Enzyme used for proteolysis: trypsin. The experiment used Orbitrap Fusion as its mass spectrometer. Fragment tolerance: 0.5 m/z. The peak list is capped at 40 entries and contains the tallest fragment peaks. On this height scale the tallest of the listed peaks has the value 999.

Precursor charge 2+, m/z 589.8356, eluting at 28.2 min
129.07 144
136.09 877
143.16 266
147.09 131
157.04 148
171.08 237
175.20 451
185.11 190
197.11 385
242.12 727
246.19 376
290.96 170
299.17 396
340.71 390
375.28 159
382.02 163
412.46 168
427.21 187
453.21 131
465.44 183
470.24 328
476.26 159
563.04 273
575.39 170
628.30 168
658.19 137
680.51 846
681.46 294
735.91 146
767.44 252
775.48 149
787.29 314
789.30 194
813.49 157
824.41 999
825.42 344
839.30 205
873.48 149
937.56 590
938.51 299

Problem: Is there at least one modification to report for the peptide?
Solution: No reportable modification.

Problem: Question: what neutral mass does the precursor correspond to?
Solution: Result 1177.657 Da; calc: (m/z − 1.00728) × 2.

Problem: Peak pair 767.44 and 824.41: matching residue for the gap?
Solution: The separation is 56.97, consistent with glycine (G) at residue mass 57.02.

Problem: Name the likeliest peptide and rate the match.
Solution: AAVLGSPIAHSR
Conf.: confident

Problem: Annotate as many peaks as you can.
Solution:
y8 824.41
y6 680.51
b3 242.12
y9 937.56
y1 175.20
y6++ 340.71
y8 M+1 825.42
y4 470.24
y9 M+1 938.51
y6 M+1 681.46
b2 143.16
y7 767.44
b5 412.46
y1-H2O 157.04
y4-NH3 453.21

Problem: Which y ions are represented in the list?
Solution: y1, y4, y6, y7, y8 and y9.

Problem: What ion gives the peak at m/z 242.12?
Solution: Ion b3 is the peak at m/z 242.12: the first 3 residues (AAV), charge 1+.